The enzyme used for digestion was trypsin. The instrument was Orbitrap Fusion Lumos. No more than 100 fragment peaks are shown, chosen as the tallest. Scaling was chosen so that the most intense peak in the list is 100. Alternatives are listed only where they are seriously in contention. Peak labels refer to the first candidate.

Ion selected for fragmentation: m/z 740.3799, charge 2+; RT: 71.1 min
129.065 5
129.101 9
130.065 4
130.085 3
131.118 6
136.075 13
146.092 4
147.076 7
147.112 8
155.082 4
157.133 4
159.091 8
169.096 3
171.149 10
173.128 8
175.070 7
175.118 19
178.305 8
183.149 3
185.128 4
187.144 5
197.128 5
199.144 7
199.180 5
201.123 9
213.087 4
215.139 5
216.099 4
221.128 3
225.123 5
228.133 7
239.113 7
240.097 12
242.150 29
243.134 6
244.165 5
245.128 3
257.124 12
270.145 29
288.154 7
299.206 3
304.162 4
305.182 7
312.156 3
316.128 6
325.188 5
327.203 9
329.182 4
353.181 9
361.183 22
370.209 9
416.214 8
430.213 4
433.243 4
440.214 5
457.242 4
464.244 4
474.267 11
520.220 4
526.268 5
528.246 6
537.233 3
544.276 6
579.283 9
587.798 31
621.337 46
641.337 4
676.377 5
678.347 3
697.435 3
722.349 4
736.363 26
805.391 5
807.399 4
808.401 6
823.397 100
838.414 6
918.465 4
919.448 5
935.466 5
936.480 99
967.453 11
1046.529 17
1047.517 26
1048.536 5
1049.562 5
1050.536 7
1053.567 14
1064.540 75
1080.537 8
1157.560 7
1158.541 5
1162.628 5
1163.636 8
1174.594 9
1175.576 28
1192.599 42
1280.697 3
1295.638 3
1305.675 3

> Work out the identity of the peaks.
y1	175.12
y2	304.16
y3	361.18
y4	474.27
y5	621.34
y6	736.36
y7	823.40
y8	936.48
y9	1064.54
y10	1192.60
y11	1305.68
b2	175.07
b3	288.15
b4	416.21
b5	544.28
y4-NH3	457.24
y7-H2O	805.39
y8-H2O	918.47
y8-NH3	919.45
y9-H2O	1046.53
y9-NH3	1047.52
y10-H2O	1174.59
y10-NH3	1175.58
y10-H2O++	587.80
b3-H2O	270.15
b5-H2O	526.27
a2	147.08
SI-CO internal	173.13
SI internal	201.12
IQ internal	242.15
QQ internal	257.12
SIQ internal	329.18
IQQ internal	370.21

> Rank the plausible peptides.
SSIQQLSDFLGER
Match confidence: 99%

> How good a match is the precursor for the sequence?
The theoretical value, m/z 740.3755, yields a relative error of +5.9 ppm.

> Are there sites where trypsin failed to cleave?
No, none.

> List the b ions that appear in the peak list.
b2, b3, b4 and b5.